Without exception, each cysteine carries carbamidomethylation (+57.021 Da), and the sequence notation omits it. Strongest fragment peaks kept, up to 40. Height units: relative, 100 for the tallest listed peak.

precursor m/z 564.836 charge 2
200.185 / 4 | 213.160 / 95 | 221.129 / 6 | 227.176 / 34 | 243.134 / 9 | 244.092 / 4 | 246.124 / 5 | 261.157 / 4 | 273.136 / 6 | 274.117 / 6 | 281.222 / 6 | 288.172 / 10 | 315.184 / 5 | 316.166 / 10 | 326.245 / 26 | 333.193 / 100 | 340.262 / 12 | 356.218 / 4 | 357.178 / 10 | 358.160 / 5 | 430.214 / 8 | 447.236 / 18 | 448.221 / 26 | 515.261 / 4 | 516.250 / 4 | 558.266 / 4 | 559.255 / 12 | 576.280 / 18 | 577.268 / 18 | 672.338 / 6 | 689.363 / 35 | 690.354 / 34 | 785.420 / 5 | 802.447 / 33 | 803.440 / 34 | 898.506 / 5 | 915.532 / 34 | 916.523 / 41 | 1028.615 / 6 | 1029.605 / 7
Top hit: VLLLLEN[Deamidated]WK
P(correct): 0.95
Other contenders: n/a
Calculated mass: 1127.6590 Da
Explained intensity: 69%
Cleavages seen: 7 of 8
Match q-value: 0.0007
Neutral mass: 1127.657 Da
Identified fragments: 333.19 y2; 213.16 b2; 916.52 y7; 227.18 internal LL; 690.35 y5; 803.44 y6; 448.22 y3; 326.25 b3; 577.27 y4; 340.26 internal LLL; 559.26 y4-H2O; 316.17 y2-NH3; 243.13 internal LE; 430.21 y3-H2O; 1029.61 y8; 672.34 y5-H2O; 315.18 y2-H2O; 785.42 y6-H2O; 358.16 internal LEN[Deamidated]; 898.51 y7-H2O; 356.22 internal LLE

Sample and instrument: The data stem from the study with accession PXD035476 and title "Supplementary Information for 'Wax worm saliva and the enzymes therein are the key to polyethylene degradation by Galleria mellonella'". Origin (species): Galleria mellonella. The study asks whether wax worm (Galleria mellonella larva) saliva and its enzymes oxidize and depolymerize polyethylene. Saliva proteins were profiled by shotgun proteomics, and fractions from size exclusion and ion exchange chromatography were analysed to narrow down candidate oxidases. Saliva diluted in Tris-Cl/NaCl/DTT/glycerol buffer; tryptic peptides separated on Easy-nLC 1000 with PepMap C18 (15 cm), 60 min gradient; Q Exactive HF, data-dependent top-15 HCD, positive mode; Sequest/Proteome Discoverer search. Recorded for this sample: material: saliva; time: larva; medium: beeswax. The protease used was trypsin. Instrument: Q Exactive HF.